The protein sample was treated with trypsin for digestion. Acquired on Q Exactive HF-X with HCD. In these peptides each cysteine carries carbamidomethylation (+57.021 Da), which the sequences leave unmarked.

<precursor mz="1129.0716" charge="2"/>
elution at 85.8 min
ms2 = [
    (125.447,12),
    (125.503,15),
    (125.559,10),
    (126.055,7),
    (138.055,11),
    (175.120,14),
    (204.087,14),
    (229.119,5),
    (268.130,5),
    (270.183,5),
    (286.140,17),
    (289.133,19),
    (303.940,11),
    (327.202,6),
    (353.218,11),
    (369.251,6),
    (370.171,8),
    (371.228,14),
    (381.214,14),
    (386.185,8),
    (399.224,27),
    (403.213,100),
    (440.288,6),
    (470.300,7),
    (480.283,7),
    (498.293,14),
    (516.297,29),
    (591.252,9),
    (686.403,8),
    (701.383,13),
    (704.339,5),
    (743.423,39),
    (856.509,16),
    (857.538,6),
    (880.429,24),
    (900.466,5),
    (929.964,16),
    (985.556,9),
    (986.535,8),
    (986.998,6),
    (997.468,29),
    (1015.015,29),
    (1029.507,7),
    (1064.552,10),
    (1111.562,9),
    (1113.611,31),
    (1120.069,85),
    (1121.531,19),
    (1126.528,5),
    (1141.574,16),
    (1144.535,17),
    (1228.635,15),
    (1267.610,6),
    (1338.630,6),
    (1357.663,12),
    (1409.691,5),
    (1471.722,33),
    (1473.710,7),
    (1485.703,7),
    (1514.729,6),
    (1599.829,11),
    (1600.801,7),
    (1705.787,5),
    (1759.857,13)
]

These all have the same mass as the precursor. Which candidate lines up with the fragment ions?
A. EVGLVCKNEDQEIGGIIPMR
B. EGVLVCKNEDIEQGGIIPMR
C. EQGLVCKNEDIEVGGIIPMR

EVGLVCKNEDQEIGGIIPMR, candidate A. b and y ions matched: 24 for A, 21 for B and 7 for C.

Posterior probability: 99%
Assignments: 175.120: y1, 229.119: b2, 268.130: b3-18, 270.183: internal-VGL, 286.140: b3, 289.133: y2-17, 369.251: internal-VGLV, 371.228: a4, 381.214: b4-18, 386.185: y3-17, 399.224: b4, 403.213: y3, 470.300: a5, 480.283: b5-18, 498.293: b5, 516.297: y4, 686.403: y6, 743.423: y7, 856.509: y8, 880.429: y15^2, 900.466: b8, 929.964: y16^2, 985.556: y9, 1015.015: y18^2, 1029.507: b9, 1064.552: y19^2, 1113.611: y10, 1120.069: p-18^2, 1126.528: b10-18, 1144.535: b10, 1228.635: y11, 1471.722: y13, 1514.729: b13, 1599.829: y14, 1759.857: y15